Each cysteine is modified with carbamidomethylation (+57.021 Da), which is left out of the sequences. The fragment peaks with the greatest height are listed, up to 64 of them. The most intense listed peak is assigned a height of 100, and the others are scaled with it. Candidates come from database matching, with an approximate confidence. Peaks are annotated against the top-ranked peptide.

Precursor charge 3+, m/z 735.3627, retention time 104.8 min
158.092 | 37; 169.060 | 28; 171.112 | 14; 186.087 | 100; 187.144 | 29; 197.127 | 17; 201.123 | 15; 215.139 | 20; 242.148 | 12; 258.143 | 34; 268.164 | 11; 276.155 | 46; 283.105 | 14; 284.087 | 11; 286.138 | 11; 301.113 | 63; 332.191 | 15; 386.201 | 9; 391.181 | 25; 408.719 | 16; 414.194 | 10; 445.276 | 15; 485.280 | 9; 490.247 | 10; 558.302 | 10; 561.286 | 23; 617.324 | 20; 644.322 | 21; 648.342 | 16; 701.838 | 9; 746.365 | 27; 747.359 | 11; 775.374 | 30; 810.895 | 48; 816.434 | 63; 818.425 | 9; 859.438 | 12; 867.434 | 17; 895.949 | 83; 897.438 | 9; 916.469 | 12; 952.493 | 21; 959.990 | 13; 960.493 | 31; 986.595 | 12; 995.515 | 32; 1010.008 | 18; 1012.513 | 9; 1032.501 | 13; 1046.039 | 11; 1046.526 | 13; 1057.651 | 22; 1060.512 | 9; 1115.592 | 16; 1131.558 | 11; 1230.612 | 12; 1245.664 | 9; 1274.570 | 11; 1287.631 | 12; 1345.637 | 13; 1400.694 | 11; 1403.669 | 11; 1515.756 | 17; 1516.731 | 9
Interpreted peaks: 158.09 a2 | 169.06 b2-NH3 | 171.11 int(IG) | 186.09 b2 | 242.15 int(GLA) | 258.14 y2-H2O | 276.16 y2 | 283.11 b3-H2O | 284.09 b3-NH3 | 286.14 int(DIG) | 301.11 b3 | 386.20 a4 | 391.18 y3 | 414.19 b4 | 490.25 y4 | 558.30 y10++ | 561.29 y5 | 644.32 y12++ | 701.84 y13++ | 775.37 y14++ | 810.90 y15++ | 867.43 y16++ | 895.95 y17++ | 952.49 y18++ | 1010.01 y19++ | 1115.59 y10 | 1230.61 y11 | 1287.63 y12
Suggested sequence: NADIGLAFDGDGDRLIAVDEK
Confidence: 99%
Competing matches: none close
Modifications: none
Formula: C94H150N26O35
Theoretical neutral mass: 2203.0757 Da
Bonds covered: 14 of 20
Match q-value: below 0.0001
From protein: Phosphoglucosamine mutase (glmM, A0ABN3ZIP0)
Protein's organism: Bacillus atrophaeus
Order not fixed by the main ion series: N1-A2, G12-I16, E20-K21
Further peaks fit a co-eluting peptide: LTASFSRPGDVLTLEGDLGAGK/3 at m/z 735.39, with 215.14 b2 | 332.19 y4 | 445.28 y5 | 617.32 y7 | 746.37 y8 | 960.49 y10 | 1032.50 b10

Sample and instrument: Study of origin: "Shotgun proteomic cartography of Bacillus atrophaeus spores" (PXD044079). The sample was prepared from Bacillus atrophaeus ATCC 9372. Conditions of this sample: strain: ATCC 9372; material: spores; extract: SDS-PAGE single band, trypsin digest. Enzyme: trypsin. Spectra from Q Exactive HF.